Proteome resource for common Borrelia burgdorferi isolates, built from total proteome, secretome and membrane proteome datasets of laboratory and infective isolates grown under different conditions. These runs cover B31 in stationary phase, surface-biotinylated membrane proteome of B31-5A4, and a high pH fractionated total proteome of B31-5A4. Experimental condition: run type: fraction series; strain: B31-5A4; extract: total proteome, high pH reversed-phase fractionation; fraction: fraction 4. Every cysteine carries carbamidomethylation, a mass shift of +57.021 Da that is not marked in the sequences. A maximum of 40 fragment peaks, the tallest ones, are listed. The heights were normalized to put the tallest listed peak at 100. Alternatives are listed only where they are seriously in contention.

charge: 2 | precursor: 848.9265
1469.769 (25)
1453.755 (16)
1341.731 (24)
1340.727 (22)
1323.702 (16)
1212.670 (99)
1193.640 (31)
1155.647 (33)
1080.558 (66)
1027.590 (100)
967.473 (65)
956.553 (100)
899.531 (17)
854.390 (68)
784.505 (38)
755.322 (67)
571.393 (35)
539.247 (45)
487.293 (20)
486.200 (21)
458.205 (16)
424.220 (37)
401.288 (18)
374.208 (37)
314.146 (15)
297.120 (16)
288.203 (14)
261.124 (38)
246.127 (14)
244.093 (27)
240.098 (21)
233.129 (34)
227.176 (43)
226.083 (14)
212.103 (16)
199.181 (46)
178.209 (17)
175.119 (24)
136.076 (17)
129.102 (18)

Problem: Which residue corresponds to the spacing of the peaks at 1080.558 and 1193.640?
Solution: The gap is 113.082, which matches leucine or isoleucine (L/I), residue mass 113.084.

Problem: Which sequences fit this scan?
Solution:
  ENPYLLIVSEN[Deamidated]GYGK (prob. 0.99)

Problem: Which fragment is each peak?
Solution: y4 at 424.220; y5 at 539.247; y7 at 755.322; y8 at 854.390; y9 at 967.473; y10 at 1080.558; y11 at 1193.640; y13 at 1453.755; b2 at 244.093; y1-H2O at 129.102; b2-H2O at 226.083; b4-H2O at 486.200; internal-PYL at 374.208; internal-PYLL at 487.293; imm(Y) at 136.076

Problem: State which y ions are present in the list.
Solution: y4, y5, y7, y8, y9, y10, y11 and y13.

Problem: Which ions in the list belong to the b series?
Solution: b2.

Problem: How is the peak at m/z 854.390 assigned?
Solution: At m/z 854.390: y8, corresponding to the last 8 residues (VSENGYGK), charge 1+.

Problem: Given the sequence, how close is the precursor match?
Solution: The theoretical value, m/z 848.9251, yields a relative error of +1.7 ppm.